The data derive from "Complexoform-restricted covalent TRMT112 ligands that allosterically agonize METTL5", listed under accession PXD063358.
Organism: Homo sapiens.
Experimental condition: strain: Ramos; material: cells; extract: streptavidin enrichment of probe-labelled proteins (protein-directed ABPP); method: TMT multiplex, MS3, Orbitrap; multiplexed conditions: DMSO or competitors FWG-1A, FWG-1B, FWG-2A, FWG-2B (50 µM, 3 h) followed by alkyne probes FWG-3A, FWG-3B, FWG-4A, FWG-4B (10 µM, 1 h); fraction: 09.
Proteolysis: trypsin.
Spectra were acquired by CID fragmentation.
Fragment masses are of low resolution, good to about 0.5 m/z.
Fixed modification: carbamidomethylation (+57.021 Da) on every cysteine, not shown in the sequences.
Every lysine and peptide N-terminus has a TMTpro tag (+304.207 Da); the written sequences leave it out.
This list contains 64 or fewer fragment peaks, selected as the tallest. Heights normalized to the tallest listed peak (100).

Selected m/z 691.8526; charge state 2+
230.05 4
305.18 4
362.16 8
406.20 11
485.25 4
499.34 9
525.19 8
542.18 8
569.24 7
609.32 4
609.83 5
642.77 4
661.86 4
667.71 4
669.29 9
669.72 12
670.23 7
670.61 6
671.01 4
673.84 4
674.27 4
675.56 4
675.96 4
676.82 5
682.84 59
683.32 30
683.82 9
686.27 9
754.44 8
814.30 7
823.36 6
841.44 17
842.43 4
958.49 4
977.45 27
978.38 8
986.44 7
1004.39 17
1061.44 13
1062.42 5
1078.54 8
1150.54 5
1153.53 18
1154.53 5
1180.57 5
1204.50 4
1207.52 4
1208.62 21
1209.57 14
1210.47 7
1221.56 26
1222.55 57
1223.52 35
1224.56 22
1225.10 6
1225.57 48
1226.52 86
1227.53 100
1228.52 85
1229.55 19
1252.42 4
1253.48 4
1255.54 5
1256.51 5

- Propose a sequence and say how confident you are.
  TYQGSYGFR
Reliability: 0.99

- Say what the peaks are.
  305.18 y2-NH3; 362.16 y3-NH3; 406.20 b1; 525.19 y4-NH3; 542.18 y4; 569.24 b2; 669.29 a3; 682.84 precursor-H2O++; 686.27 y6; 754.44 b4; 814.30 y7; 823.36 b5-H2O; 841.44 b5; 842.43 b5 isotope; 977.45 y8; 978.38 y8 isotope; 986.44 b6-H2O; 1004.39 b6; 1061.44 b7; 1062.42 b7 isotope; 1180.57 a8; 1208.62 b8; 1209.57 b8 isotope

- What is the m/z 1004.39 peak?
  Peak m/z 1004.39 -> b6: the first 6 residues (TYQGSY), charge 1+.